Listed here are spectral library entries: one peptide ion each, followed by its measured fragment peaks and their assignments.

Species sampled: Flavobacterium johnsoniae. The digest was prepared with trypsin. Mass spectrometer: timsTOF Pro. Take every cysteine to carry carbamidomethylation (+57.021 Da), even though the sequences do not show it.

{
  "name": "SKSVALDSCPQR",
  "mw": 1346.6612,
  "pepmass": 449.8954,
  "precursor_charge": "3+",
  "ms2": [[209.129, 8], [241.134, 11], [246.531, 10], [263.606, 6], [267.425, 7], [270.046, 6], [294.187, 5], [306.134, 5], [314.171, 5], [334.599, 5], [349.205, 6], [351.197, 5, "b7²⁺"], [365.100, 6], [382.224, 13], [384.226, 14, "b4-H2O"], [400.229, 100, "y3"], [402.237, 10, "b4"], [405.059, 5], [406.124, 7], [414.234, 15], [415.576, 7], [441.255, 5], [445.282, 11], [455.261, 6, "b5-H2O"], [458.253, 5], [470.291, 6], [473.272, 30, "b5"], [495.222, 7], [512.248, 6], [519.185, 6], [524.286, 7], [540.351, 5], [558.357, 7, "a6"], [560.258, 29, "y4"], [568.306, 5], [569.310, 6], [585.294, 8], [586.352, 12, "b6"], [601.283, 5], [616.333, 7], [626.299, 7], [636.820, 5], [645.338, 6], [647.295, 45, "y5"], [649.290, 9], [654.219, 5], [673.196, 6], [673.389, 11], [695.351, 7], [697.323, 6], [701.361, 7], [710.350, 5], [730.378, 5], [735.481, 6], [744.310, 9, "y6-H2O"], [762.316, 28, "y6"], [765.328, 9], [765.400, 17], [770.383, 24], [771.412, 6], [773.426, 12], [787.391, 67], [858.397, 5], [940.517, 5]]
}
How sure: 0.99

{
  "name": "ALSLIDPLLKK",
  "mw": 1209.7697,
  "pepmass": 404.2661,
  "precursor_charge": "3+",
  "ms2": [[228.139, 2], [240.168, 2], [242.189, 2, "internal LK"], [254.149, 3, "b3-H2O"], [272.161, 4, "b3"], [275.208, 7, "y2"], [276.204, 2], [278.181, 3], [296.195, 2, "internal LSL-H2O"], [299.718, 4, "y5²⁺"], [308.167, 6], [314.210, 3, "internal LSL"], [326.168, 17], [341.256, 3], [342.197, 4], [363.191, 2], [367.240, 4], [368.217, 2], [370.280, 2, "y3-H2O"], [385.246, 2, "b4"], [388.291, 22, "y3"], [396.188, 3], [411.262, 1], [422.252, 2], [439.255, 24, "internal LIDP"], [452.329, 4], [470.338, 2], [481.321, 2], [483.262, 4], [501.391, 25], [502.379, 2], [505.320, 2, "y9-NH3²⁺"], [507.286, 2], [510.315, 4], [522.332, 2], [524.342, 2], [536.171, 4], [543.329, 3], [551.320, 2], [570.361, 2], [578.342, 2], [580.426, 3], [581.419, 7], [593.356, 4], [598.430, 100, "y5"], [613.361, 3, "b6"], [634.437, 3], [640.369, 2], [665.425, 2], [680.427, 5], [686.432, 2], [713.295, 2], [713.455, 32, "y6"], [718.608, 2], [724.438, 2], [826.542, 35, "y7"], [828.812, 2], [845.496, 3], [939.604, 3], [949.576, 2], [1015.556, 6], [1026.657, 6, "y9"], [1103.670, 5], [1105.666, 8]]
}
How sure: 0.99

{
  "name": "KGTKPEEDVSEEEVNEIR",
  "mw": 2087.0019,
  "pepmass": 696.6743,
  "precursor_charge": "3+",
  "ms2": [[287.171, 1, "b3"], [415.262, 2, "b4"], [434.711, 3, "b8-NH3²⁺"], [443.218, 8, "b8²⁺"], [448.221, 1], [471.173, 3, "internal PEED"], [472.807, 1], [484.247, 1, "b9-NH3²⁺"], [491.020, 1], [492.752, 5, "b9²⁺"], [514.254, 1, "y4-NH3"], [517.408, 1], [527.769, 4], [531.289, 5, "y4"], [531.397, 2], [552.760, 1, "y9²⁺"], [570.959, 1], [577.805, 1], [588.550, 1], [592.506, 2], [597.269, 2], [601.291, 3], [616.639, 1], [624.992, 1], [630.359, 6, "y5"], [631.375, 3], [656.802, 1, "b12-NH3²⁺"], [660.655, 1], [665.322, 6, "b12²⁺"], [667.317, 1], [681.558, 2], [685.354, 3], [686.656, 2], [691.335, 2], [759.399, 6, "y6"], [770.403, 1, "b7"], [780.870, 4], [860.425, 2], [885.444, 4, "b8"], [888.448, 5, "y7"], [896.931, 1], [900.894, 3, "b16²⁺"], [906.903, 1], [958.518, 2], [985.504, 2], [1017.491, 4, "y8"], [1066.507, 3], [1071.541, 5, "b10"], [1087.526, 1], [1104.541, 8], [1106.538, 2], [1182.553, 2, "b11-H2O"], [1200.571, 8, "b11"], [1407.648, 3], [1458.645, 11, "b13"], [1557.723, 11, "b14"], [1623.855, 2], [1637.565, 3], [1688.689, 4], [1760.346, 5], [1902.905, 4, "y16"], [1959.951, 3, "y17"], [2069.986, 17], [2088.011, 100, "precursor"]]
}
How sure: 0.99